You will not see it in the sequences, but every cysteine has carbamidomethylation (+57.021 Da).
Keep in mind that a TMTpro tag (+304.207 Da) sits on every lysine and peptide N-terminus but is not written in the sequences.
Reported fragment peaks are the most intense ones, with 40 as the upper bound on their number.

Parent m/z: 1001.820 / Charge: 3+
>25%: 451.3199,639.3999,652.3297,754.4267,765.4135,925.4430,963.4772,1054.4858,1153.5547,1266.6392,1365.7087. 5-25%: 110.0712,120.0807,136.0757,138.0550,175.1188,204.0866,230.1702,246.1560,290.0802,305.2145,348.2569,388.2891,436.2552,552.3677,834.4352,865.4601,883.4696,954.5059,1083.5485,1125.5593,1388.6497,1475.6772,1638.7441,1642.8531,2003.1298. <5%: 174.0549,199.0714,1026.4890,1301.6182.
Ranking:
1) MSEICEVLVYSSW(diox)EAEDSTK (0.90)
Theoretical neutral mass: 3002.4386 Da
Backbone bonds with an ion: 18 of 19
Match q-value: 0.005
Neutral mass: 3002.438 Da
Order not shown by the fragments: S2-E3
Labelled peaks: y1 (451.3199); y2 (552.3677); y3 (639.3999); y4 (754.4267); y5 (883.4696); y6 (954.5059); y7 (1083.5485); y8 (1301.6182); y9 (1388.6497); y10 (1475.6772); y11 (1638.7441); b1 (436.2552); b3 (652.3297); b4 (765.4135); b5 (925.4430); b6 (1054.4858); b7 (1153.5547); b8 (1266.6392); b9 (1365.7087); y5-H2O (865.4601); a6 (1026.4890); a7 (1125.5593); internal CE (290.0802); imm Y (136.0757); tag ion (305.2145)

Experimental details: This sample is of Rattus norvegicus origin. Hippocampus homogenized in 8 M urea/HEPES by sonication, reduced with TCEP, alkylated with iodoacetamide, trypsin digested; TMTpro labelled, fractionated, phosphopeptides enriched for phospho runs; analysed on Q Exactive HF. Recorded for this sample: material: hippocampus; time: aged (70 weeks old at start); tmt mix: ethanol gavage and water gavage rats; fraction: 22. The protein sample was treated with trypsin for digestion. For these measurements the instrument was Q Exactive HF.